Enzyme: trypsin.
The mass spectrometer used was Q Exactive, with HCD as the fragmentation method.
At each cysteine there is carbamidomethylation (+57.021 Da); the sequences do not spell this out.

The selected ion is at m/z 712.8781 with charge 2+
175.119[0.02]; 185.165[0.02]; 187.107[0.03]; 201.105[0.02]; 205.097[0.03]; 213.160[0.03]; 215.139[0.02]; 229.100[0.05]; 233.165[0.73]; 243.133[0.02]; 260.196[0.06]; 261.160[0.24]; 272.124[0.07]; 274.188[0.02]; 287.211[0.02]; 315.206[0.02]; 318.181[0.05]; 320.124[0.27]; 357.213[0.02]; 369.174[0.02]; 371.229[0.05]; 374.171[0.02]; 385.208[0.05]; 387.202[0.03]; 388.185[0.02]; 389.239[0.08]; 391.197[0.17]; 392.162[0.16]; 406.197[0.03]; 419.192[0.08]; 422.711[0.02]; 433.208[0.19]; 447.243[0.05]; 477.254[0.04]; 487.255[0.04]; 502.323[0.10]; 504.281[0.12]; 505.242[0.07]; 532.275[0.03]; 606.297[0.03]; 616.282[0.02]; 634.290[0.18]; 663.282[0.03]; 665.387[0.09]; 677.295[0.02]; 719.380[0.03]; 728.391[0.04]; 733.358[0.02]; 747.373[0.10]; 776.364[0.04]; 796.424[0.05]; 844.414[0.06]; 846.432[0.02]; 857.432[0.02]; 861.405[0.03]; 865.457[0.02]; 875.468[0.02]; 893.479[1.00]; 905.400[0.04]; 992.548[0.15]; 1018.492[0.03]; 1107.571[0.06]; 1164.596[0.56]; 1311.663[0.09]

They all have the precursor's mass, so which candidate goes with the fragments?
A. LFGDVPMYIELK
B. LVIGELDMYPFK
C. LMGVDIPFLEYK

It is A, LFGDVPMYIELK.

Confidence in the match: 99%
Explained peaks: 201.105 int(PM-CO), 205.097 int(FG), 215.139 int(IE-CO), 229.100 int(PM), 233.165 a2, 243.133 int(IE), 260.196 y2, 261.160 b2, 272.124 int(GDV), 318.181 b3, 320.124 int(FGD), 369.174 int(GDVP), 371.229 y3-H2O, 388.185 int(YIE-H2O), 389.239 y3, 392.162 int(PMY), 406.197 int(YIE), 419.192 int(FGDV), 433.208 b4, 447.243 y7^2, 502.323 y4, 504.281 a5, 532.275 b5, 634.290 int(PMYIE), 665.387 y5, 747.373 int(PMYIEL), 796.424 y6, 875.468 y7-H2O, 893.479 y7, 992.548 y8, 1107.571 y9, 1164.596 y10, 1311.663 y11